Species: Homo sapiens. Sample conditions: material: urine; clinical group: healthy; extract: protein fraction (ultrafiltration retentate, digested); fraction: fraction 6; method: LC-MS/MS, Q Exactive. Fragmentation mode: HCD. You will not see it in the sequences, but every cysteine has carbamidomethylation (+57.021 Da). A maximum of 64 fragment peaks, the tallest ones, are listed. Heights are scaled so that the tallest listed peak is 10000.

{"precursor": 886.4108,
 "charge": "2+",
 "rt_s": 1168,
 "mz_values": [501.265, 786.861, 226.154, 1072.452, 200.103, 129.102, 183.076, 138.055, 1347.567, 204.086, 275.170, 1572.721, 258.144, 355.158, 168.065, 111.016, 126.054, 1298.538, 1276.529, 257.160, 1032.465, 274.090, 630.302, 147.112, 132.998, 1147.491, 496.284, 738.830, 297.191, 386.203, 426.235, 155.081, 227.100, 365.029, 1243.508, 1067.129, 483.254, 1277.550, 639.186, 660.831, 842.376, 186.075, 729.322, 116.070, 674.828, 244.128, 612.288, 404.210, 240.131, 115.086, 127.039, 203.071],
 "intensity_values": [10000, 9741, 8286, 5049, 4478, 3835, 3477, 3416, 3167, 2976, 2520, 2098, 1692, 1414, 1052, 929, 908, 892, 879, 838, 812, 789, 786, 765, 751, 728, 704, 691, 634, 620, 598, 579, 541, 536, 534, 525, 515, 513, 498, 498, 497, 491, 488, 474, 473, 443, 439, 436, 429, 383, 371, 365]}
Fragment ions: 501.265 is y4 | 786.861 is y13^2+ | 226.154 is PK internal | 200.103 is b2 | 129.102 is y1-H2O | 183.076 is b2-NH3 | 1347.567 is y11 | 275.170 is y2 | 1572.721 is y13 | 258.144 is y2-NH3 | 355.158 is PEQ internal | 1276.529 is y10 | 257.160 is y2-H2O | 1032.465 is y8 | 630.302 is y5 | 147.112 is y1 | 1147.491 is y9 | 496.284 is b5 | 297.191 is PKA internal | 386.203 is y3-H2O | 426.235 is PKAE internal | 227.100 is EP internal | 483.254 is y4-H2O | 842.376 is y14-NH3^2+ | 729.322 is y12-H2O^2+ | 612.288 is y5-H2O | 404.210 is y3
Best candidate: AQPKAEDDTWEPEQK (confident, 99%)
Modifications: none | Monoisotopic mass: 1770.8061 Da | Explained intensity: 71% | Species: Homo sapiens | Residues the ladder does not order: A1-Q2, P3-K4, D8-W10